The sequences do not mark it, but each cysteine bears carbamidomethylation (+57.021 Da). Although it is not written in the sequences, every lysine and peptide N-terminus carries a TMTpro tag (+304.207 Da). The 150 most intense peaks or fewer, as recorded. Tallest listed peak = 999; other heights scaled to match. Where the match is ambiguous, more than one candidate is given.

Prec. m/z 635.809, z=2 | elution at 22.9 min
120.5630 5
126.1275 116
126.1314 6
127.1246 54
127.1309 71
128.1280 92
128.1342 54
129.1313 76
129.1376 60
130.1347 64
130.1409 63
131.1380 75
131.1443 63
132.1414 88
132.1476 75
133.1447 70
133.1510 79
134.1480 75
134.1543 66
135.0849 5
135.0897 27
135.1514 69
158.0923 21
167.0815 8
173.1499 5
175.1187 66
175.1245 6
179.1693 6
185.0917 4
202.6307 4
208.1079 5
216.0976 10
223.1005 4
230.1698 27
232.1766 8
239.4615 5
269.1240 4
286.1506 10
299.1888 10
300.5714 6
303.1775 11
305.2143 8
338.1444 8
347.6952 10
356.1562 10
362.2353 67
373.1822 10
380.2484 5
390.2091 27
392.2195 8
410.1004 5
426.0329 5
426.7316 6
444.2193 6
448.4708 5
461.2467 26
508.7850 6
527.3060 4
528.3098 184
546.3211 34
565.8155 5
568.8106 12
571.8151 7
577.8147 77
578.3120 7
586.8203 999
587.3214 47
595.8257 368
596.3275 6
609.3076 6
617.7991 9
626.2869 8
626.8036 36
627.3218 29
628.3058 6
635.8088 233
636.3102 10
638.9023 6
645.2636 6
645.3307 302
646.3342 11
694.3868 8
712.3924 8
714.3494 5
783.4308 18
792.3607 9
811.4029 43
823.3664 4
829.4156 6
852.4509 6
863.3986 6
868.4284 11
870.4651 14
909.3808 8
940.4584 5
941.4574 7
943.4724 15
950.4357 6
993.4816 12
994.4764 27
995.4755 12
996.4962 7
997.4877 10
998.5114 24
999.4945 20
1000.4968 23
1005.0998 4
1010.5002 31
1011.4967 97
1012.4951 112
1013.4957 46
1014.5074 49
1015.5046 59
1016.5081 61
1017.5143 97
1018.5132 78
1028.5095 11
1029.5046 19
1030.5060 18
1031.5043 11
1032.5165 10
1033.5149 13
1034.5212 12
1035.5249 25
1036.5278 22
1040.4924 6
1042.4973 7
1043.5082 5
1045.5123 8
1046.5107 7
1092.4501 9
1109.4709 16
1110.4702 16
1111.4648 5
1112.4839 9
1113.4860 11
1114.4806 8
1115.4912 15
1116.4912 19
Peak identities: reporter ion 126.1275, reporter ion 126.1314, reporter ion 127.1246, reporter ion 127.1309, reporter ion 128.1280, reporter ion 128.1342, reporter ion 129.1313, reporter ion 129.1376, reporter ion 130.1347, reporter ion 130.1409, reporter ion 131.1380, reporter ion 131.1443, reporter ion 132.1414, reporter ion 132.1476, reporter ion 133.1447, reporter ion 133.1510, reporter ion 134.1480, reporter ion 134.1543, reporter ion 135.1514, y1-NH3 158.0923, internal PS-H2O 167.0815, y1 175.1187, internal PS 185.0917, internal SQ 216.0976, y2-NH3 286.1506, y2 303.1775, cleaved tag 305.2143, b1 362.2353, y3-NH3 373.1822, y3 390.2091, y4-NH3 444.2193, y4 461.2467, b3-H3PO4 528.3098, precursor-H3PO4²⁺ 586.8203, precursor-H3PO4²⁺ M+1 587.3214, b3 626.2869, precursor-H2O²⁺ 626.8036, y6-H2O 627.3218, y6-NH3 628.3058, precursor²⁺ 635.8088, precursor²⁺ M+1 636.3102, y6 645.3307, y6 M+1 646.3342, b5-H3PO4 712.3924, y7-H3PO4 714.3494, b6-H3PO4 783.4308, b5-H2O 792.3607, y8-H3PO4 811.4029, b6-H2O 863.3986, b7-H3PO4 870.4651, y8 909.3808, b7-H2O 950.4357
Shortlist:
1. GPS[Phospho]PSASQR 98%
Calculated mass: 1269.6039 Da
Bond coverage: 6 of 8
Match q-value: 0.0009
Source protein: Structure-specific endonuclease subunit SLX4 (SLX4, Q8IY92)
Species: Homo sapiens
Observed mass: 1269.603 Da
Residues the ladder does not order: P2-S3, P4-S5

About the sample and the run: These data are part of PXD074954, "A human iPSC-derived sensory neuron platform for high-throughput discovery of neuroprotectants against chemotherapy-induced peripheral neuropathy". In terms of species, the sample is from Homo sapiens. Sample conditions: run type: fraction series; extract: Fe-NTA phosphopeptide enrichment; fraction: 9. Digestion enzyme: trypsin. Acquired on Orbitrap Ascend with HCD.